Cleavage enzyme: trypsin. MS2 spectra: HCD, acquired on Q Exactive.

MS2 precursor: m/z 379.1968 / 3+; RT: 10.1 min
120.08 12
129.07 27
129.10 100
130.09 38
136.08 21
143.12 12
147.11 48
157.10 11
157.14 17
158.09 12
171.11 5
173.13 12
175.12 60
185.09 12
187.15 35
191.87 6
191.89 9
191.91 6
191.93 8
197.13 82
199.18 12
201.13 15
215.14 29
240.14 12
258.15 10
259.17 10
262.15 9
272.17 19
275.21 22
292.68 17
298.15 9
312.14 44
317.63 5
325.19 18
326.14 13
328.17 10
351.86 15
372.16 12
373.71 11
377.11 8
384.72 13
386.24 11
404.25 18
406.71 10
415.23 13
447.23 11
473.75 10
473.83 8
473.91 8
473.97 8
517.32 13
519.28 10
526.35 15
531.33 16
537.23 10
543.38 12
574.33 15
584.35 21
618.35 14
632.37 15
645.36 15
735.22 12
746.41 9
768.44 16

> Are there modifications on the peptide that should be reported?
Yes (oxidation on M3).

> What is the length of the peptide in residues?
Length: 9 residues.

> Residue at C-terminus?
K, lysine.

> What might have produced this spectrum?
EIM(+15.99)NDLEKK
Match probability: 0.99

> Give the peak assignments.
129.10 is y1-H2O, 130.09 is y1-NH3, 147.11 is y1, 215.14 is a2, 259.17 is y4++, 275.21 is y2, 372.16 is b3-H2O, 373.71 is y6++, 377.11 is internal M(+15.99)ND, 386.24 is y3-H2O, 404.25 is y3, 415.23 is y7-CH4SO++, 447.23 is y7++, 632.37 is y5, 746.41 is y6

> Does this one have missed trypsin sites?
Cleavage did not occur after K8; the total is 1.

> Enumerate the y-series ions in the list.
y1, y2, y3, y4, y5, y6 and y7.

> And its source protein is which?
DNA mismatch repair protein Msh2 (MSH2, P43246), residues 483 to 491.